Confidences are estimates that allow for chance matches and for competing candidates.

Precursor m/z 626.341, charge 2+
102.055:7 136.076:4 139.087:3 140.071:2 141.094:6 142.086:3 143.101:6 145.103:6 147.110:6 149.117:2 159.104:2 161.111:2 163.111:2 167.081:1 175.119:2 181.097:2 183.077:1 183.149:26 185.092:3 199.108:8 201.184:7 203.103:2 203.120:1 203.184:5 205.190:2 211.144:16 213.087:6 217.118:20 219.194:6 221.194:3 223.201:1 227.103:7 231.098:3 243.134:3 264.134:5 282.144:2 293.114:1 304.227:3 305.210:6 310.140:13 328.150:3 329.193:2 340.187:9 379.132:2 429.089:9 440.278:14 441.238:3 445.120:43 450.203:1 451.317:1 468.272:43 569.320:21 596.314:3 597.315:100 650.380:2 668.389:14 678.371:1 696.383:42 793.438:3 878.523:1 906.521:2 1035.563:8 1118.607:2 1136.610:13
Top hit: (+304.21)-YEVPLETP
Estimated confidence: very high
Calculated mass: 1250.6701 Da
Matched intensity: 70%
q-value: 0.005
Neutral mass: 1250.667 Da
Termini: one end was not made by the enzyme
Peak assignments: imm(E) at 102.055; imm(Y) at 136.076; int PL-CO at 183.149; y2-H2O at 199.108; int ET-CO at 203.103; int PL at 211.144; int ET-H2O at 213.087; y2 at 217.118; int ET at 231.098; int LE at 243.134; intact tag at 305.210; y3-H2O at 328.150; int PLE at 340.187; a1 at 440.278; y4-H2O at 441.238; b1 at 468.272; a2 at 569.320; b2 at 597.315; a3 at 668.389; b3-H2O at 678.371; b3 at 696.383; b4 at 793.438; a5 at 878.523; b5 at 906.521; b6 at 1035.563; b7-H2O at 1118.607; b7 at 1136.610

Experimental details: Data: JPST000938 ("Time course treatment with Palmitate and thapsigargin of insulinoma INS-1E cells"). Derived from Rattus rattus. The digest was prepared with trypsin. Precursors were fragmented using HCD; instrument: LTQ Orbitrap Velos.